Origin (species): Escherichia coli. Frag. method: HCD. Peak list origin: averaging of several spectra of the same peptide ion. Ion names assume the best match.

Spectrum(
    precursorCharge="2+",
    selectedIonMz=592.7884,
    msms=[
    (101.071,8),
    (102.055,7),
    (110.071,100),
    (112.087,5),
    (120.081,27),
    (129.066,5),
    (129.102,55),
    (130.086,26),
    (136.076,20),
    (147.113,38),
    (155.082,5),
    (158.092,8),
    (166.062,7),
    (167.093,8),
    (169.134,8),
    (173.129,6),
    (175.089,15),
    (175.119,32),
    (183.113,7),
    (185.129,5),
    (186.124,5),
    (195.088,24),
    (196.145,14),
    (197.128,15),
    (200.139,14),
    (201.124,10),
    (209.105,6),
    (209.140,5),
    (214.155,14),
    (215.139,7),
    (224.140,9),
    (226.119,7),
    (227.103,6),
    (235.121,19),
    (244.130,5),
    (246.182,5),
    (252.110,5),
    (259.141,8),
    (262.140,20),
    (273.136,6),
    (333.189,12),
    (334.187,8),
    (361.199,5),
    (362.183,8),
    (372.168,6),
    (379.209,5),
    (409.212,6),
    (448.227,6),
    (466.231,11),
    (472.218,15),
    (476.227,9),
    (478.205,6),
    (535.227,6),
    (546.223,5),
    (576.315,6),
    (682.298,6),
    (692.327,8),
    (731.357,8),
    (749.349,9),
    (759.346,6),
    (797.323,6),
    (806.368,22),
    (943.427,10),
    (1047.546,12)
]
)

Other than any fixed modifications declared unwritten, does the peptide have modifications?
Nope.

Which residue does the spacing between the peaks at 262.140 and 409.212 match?
Measured gap 147.072 versus residue mass 147.068: a match to phenylalanine (F).

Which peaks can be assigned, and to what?
101.071 [a1] | 102.055 [imm. E] | 110.071 [imm. H] | 120.081 [imm. F] | 129.102 [y1-18] | 130.086 [y1-17] | 147.113 [y1] | 155.082 [GP internal] | 167.093 [HG-28 internal] | 195.088 [HG internal] | 214.155 [a2] | 224.140 [b2-18] | 227.103 [PE internal] | 244.130 [y2-18] | 252.110 [HGG internal] | 262.140 [y2] | 361.199 [b3-18] | 362.183 [b3-17] | 379.209 [b3] | 409.212 [y3] | 448.227 [y4-18] | 466.231 [y4] | 472.218 [y9^2] | 476.227 [b5-17] | 546.223 [PEGFD internal] | 692.327 [y6] | 749.349 [y7] | 759.346 [b8-17] | 806.368 [y8] | 943.427 [y9]

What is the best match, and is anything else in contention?
QLHGGPEGFDK
Estimated probability: 0.99

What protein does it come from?
Aldose 1-epimerase (galM, P0A9C3), residues 102 to 112.